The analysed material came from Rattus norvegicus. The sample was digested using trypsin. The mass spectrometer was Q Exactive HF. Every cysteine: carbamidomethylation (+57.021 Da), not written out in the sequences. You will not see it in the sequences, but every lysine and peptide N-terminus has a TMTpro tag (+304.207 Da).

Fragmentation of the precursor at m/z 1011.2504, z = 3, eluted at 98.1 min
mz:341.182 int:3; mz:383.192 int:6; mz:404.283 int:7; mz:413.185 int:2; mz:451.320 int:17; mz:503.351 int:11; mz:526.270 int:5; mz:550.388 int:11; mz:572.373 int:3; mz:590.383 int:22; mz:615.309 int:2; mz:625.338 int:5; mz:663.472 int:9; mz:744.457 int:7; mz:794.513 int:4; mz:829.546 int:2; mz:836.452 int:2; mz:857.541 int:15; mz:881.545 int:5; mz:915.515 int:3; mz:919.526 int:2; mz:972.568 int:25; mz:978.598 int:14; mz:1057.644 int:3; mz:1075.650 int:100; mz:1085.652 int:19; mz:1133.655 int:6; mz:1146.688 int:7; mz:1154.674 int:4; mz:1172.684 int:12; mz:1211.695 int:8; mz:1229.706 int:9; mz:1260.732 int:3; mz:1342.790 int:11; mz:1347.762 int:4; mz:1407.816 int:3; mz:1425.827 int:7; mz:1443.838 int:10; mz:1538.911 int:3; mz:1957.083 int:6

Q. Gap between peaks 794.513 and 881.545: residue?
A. gap=87.032; residue=serine (S); residue mass=87.032

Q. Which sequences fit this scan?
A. VVSPGIDLSGLTLQSNAPPSMLVK
Confidence in the match: near certain, 99%
Alternative assignments: nothing close

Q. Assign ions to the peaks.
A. 451.32: y1 | 550.39: y2 | 663.47: y3 | 794.51: y4 | 881.55: y5 | 978.60: y6 | 1075.65: y7 | 1146.69: y8 | 1260.73: y9 | 1347.76: y10 | 404.28: b1 | 503.35: b2 | 590.38: b3 | 744.46: b5 | 857.54: b6 | 972.57: b7 | 1085.65: b8 | 1172.68: b9 | 1229.71: b10 | 1342.79: b11 | 1443.84: b12 | 1957.08: b17 | 1057.64: y7-H2O | 572.37: b3-H2O | 1154.67: b9-H2O | 1211.70: b10-H2O | 1425.83: b12-H2O | 1538.91: b13-H2O | 829.55: a6 | 341.18: int(VSPG) | 383.19: int(PGID) | 413.19: int(PPSM) | 526.27: int(PPSML) | 625.34: int(PPSMLV)